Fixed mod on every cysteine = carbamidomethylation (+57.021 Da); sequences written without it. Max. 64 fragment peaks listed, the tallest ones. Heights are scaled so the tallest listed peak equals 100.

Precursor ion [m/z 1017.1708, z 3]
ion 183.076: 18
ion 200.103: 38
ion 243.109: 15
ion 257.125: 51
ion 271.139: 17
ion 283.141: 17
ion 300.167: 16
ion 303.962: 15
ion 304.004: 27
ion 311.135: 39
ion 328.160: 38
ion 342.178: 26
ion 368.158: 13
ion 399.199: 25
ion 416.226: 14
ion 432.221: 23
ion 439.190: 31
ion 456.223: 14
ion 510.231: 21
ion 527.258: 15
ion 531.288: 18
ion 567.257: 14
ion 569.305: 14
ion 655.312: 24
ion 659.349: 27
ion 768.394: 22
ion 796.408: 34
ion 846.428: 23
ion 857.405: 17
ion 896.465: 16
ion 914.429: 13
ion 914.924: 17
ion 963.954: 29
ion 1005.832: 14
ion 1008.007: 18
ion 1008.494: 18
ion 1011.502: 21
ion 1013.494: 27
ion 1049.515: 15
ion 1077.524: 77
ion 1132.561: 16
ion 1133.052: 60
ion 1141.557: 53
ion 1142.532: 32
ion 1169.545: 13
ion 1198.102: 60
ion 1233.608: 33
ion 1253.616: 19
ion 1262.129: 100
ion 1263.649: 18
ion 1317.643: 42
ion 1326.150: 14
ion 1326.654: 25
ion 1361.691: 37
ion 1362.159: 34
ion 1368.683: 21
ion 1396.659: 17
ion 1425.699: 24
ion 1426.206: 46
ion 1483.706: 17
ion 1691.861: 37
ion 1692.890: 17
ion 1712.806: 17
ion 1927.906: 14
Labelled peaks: 432.221: y(3) +QER, 531.288: y(4) +V, 659.349: y(5) +Q, 796.408: y(6) +H, 1368.683: y(11), 1483.706: y(12) +D, 1712.806: y(14) +TQ, 914.429: y(15)^2+ +D, 963.954: y(16)^2+ +V, 1013.494: y(17)^2+ +V, 1077.524: y(19)^2+ +GA, 1141.557: y(20)^2+ +Q, 1198.102: y(21)^2+ +I, 1233.608: y(22)^2+ +A, 1262.129: y(23)^2+ +G, 1326.150: y(24)^2+ +Q, 1361.691: y(25)^2+ +A, 1425.699: y(27)^2+ +GA, 200.103: b(2) +AQ, 257.125: b(3) +G, 328.160: b(4) +A, 399.199: b(5) +A, 527.258: b(6) +Q, 655.312: b(8) +GA, 768.394: b(9) +I, 896.465: b(10) +Q, 1132.561: y(20)-18^2+, 1133.052: y(20)-17^2+, 1253.616: y(23)-17^2+, 1317.643: y(24)-17^2+, 183.076: b(2)-17, 311.135: b(4)-17, 510.231: b(6)-17, 567.257: b(7)-17, 300.167: a(4), 1011.502: precursor-17^3+, 271.139: int(AAQ), 914.924: y(15)^2+ M+1, 1326.654: y(24)^2+ M+1, 1426.206: y(27)^2+ M+1
Possible peptides:
  AQGAAQGAIQGAVVDTQDTEQTLHQVQER 99%
Chemical formula: C125H205N41O48
Calculated monoisotopic mass: 3048.4861 Da
Error: +1.5 ppm
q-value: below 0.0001
Protein: Laminin subunit beta-2 (LAMB2, E1BDK6)
Residues: 1621-1649
Species: Bos taurus
Measured neutral mass: 3048.491 Da
Residues the ladder does not order: A1-Q2, G11-A12, T16-Q17, T19-L23, Q27-R29

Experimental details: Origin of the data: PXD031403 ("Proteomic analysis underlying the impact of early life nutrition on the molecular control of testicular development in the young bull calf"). Sample source (organism): Bos taurus. Sample details: material: testes parenchyma. Protein digestion was performed with trypsin. Acquisition: HCD on Q Exactive.